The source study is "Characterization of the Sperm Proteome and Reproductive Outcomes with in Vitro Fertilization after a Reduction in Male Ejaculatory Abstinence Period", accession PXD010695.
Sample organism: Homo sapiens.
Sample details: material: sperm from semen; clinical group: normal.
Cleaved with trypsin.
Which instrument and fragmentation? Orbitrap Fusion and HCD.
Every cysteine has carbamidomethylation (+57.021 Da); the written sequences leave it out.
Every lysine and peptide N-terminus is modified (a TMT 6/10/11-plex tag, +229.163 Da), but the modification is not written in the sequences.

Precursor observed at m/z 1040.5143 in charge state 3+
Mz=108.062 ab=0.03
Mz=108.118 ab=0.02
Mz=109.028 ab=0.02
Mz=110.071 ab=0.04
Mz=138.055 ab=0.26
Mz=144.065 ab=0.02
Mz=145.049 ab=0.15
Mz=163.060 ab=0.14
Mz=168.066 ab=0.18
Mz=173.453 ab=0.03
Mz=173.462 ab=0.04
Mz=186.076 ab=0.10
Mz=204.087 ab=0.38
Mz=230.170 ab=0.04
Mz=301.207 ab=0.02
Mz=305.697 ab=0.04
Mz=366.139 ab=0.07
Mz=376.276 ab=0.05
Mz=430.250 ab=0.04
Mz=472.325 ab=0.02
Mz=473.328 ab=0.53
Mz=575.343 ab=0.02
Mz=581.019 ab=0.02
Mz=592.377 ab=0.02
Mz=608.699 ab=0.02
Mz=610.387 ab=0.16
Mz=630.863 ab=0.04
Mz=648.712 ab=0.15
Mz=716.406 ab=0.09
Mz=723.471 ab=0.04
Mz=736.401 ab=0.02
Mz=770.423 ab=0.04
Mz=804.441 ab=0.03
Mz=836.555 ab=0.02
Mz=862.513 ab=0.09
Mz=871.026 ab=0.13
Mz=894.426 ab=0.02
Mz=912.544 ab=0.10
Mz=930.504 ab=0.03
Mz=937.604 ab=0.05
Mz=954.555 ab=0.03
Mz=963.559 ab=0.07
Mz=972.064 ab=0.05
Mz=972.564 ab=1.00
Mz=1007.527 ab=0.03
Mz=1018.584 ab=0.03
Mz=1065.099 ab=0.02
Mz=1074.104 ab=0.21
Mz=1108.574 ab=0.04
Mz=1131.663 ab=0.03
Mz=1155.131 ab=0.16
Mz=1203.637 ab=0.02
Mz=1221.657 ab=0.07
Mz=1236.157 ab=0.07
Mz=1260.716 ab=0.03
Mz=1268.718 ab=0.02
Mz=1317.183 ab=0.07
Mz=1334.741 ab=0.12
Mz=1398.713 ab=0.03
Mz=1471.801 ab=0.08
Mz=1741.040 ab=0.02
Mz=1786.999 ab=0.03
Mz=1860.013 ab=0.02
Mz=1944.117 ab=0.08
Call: AEFN[+1378.4757]ITLIHPK 0.90
Modifications: an N-glycan of composition HexNAc2Hex6 on N4; Formula: C128[13C]8H221N19[15N]2O60; Mass error: +3.7 ppm; Intensity explained: 75%; Cleavages seen: 8 of 10; From protein: Aminopeptidase N (ANPEP, P15144); Residues: 231-241; Organism: Homo sapiens; Precursor neutral mass: 3118.521 Da; Order not shown by the fragments: F3-I5
Matched peaks: 110.071 [Imm-H]; 138.055 [HexNAc fragment oxonium]; 144.065 [HexNAc fragment oxonium]; 168.066 [HexNAc-2H2O oxonium]; 186.076 [HexNAc-H2O oxonium]; 204.087 [HexNAc oxonium]; 230.170 [intact tag]; 301.207 [b1]; 305.697 [y3++]; 366.139 [HexHexNAc oxonium]; 376.276 [y1]; 430.250 [b2]; 473.328 [y2]; 581.019 [Y0+++]; 592.377 [y3-H2O]; 610.387 [y3]; 648.712 [Y1+++]; 716.406 [Y2+++]; 723.471 [y4]; 770.423 [Y3+++]; 804.441 [b5]; 836.555 [y5]; 871.026 [Y0++]; 937.604 [y6]; 972.564 [Y1++]; 1018.584 [b7]; 1074.104 [Y2++]; 1131.663 [b8]; 1155.131 [Y3++]; 1236.157 [Y4++]; 1268.718 [b9]; 1317.183 [Y5++]; 1741.040 [Y0]; 1944.117 [Y1]